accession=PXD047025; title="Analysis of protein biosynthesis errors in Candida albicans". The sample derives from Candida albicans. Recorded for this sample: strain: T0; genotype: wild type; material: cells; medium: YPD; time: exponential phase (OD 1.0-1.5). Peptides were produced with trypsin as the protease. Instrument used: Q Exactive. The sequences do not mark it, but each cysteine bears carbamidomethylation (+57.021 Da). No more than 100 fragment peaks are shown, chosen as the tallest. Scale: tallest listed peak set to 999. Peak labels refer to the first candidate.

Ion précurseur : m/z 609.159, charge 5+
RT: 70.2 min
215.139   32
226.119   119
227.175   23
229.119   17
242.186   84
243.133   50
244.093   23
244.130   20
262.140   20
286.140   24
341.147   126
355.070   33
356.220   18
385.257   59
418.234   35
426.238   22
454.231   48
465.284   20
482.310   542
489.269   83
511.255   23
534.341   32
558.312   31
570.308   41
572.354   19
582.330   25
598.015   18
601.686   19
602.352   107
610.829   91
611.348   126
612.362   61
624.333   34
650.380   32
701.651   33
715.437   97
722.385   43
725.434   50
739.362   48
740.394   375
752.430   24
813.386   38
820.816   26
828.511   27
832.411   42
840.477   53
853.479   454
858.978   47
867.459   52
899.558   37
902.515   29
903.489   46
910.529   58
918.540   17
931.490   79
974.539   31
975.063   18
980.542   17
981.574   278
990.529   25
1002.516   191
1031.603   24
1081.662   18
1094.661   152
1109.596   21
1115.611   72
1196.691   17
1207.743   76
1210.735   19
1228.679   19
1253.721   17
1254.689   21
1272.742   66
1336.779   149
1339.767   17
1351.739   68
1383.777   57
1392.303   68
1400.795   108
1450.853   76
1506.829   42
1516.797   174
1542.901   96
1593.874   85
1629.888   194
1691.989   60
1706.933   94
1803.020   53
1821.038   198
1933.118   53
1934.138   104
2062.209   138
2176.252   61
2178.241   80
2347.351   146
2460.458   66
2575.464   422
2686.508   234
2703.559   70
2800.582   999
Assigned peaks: 385.26 (y3); 482.31 (y4); 611.35 (y5); 740.39 (y6); 853.48 (y7); 981.57 (y8); 1094.66 (y9); 1207.74 (y10); 1336.78 (y11); 725.43 (y12++); 1691.99 (y14); 1821.04 (y15); 1934.14 (y16); 2062.21 (y17); 1031.60 (y17++); 2347.35 (y20); 2460.46 (y21); 820.82 (y21+++); 2575.46 (y22); 2703.56 (y23); 2800.58 (y24); 1400.80 (y24++); 242.19 (b2); 582.33 (b5); 752.43 (b7); 980.54 (b9); 465.28 (y4-NH3); 722.39 (y6-H2O); 418.23 (y7-H2O++); 1803.02 (y15-H2O); 902.52 (y15-NH3++); 2686.51 (y23-NH3); 1392.30 (y24-NH3++); 602.35 (b11-H2O++); 215.14 (int(IE-CO)); 226.12 (int(PQ)); 227.18 (int(IL)); 229.12 (int(DL)); 243.13 (int(IE)); 244.09 (int(QD)); 244.13 (int(DK)); 286.14 (int(DLG)); 341.15 (int(PQD)); 356.22 (int(LEI)); 454.23 (int(PQDL)); 511.26 (int(PQDLG)); 624.33 (int(PQDLGI))
First choice: LKPQDLGIDKIENKLEILKIEEPPIR
Chance of being right: 98%
Mods: none
Elemental formula: C138H237N35O41
Matched intensity: 68%
Bond coverage: 20 of 25
Protein match: Probable electron transfer flavoprotein subunit beta (CAALFM_CR09510CA, A0A1D8PTZ6)
Protein's organism: Candida albicans